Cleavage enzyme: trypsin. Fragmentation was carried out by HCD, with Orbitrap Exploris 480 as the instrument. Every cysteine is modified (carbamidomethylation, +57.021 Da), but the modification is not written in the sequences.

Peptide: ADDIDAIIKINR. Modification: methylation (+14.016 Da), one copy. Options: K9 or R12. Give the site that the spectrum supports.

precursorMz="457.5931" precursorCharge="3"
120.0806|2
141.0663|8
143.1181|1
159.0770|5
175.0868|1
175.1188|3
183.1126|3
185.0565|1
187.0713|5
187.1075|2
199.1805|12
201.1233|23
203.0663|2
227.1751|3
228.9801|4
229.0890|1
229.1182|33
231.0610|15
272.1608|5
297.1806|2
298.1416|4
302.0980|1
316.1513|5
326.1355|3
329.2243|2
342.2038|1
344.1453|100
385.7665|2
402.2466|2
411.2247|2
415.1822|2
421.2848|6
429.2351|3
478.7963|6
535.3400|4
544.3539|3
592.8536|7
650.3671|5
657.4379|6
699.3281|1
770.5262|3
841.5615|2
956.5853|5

The modification sits at K9, so the peptide is ADDIDAIIK[Methyl]INR. When tested against y1 at 175.1188 and y3 at 402.2466, the placement at K9 holds and the placement at R12 does not.

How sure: 90%
Annotation:
  344.1453 int DDI
  592.8536 y10++
  478.7963 y8++
  657.4379 y5
  421.2848 y7++
  159.0770 a2
  650.3671 y11++
  187.0713 b2
  956.5853 y8
  535.3400 y9++
  544.3539 y4
  770.5262 y6
  175.1188 y1
  841.5615 y7
  415.1822 b4
  402.2466 y3
  385.7665 y6++
  329.2243 y5++
  302.0980 b3